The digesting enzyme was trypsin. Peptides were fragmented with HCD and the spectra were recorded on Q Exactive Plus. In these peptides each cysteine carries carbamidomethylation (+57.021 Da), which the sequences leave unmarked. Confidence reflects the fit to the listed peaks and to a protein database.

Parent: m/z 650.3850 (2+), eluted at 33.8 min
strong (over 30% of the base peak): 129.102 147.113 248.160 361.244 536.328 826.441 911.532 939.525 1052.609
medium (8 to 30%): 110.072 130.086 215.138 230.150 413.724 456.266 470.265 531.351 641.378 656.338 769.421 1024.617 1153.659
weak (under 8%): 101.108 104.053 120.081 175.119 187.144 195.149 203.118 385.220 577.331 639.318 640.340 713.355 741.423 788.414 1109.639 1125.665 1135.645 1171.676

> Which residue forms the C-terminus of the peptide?
It is lysine (K).

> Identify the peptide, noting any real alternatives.
IDREAAIGILTK [99%]

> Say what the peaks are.
- 101.108: imm. K
- 129.102: y1-H2O
- 130.086: y1-NH3
- 147.113: y1
- 187.144: int LT-CO
- 215.138: int LT
- 230.150: y2-H2O
- 248.160: y2
- 361.244: y3
- 385.220: b3
- 413.724: b8²⁺
- 470.265: b9²⁺
- 531.351: y5
- 536.328: y10²⁺
- 577.331: b11²⁺
- 641.378: precursor-H2O²⁺
- 656.338: b6
- 741.423: a7
- 769.421: b7
- 826.441: b8
- 911.532: a9
- 939.525: b9
- 1024.617: a10
- 1052.609: b10
- 1125.665: a11
- 1135.645: b11-H2O
- 1153.659: b11

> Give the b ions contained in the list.
b3, b6, b7, b8, b9, b10 and b11.

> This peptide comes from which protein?
CarD-family transcriptional regulator (CCNA_00690, A0A0H3C7K7), residues 150 to 161.

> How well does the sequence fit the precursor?
Referenced to the computed m/z of 650.3852, the error is -0.3 ppm.

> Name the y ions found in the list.
y1, y2, y3, y5 and y10.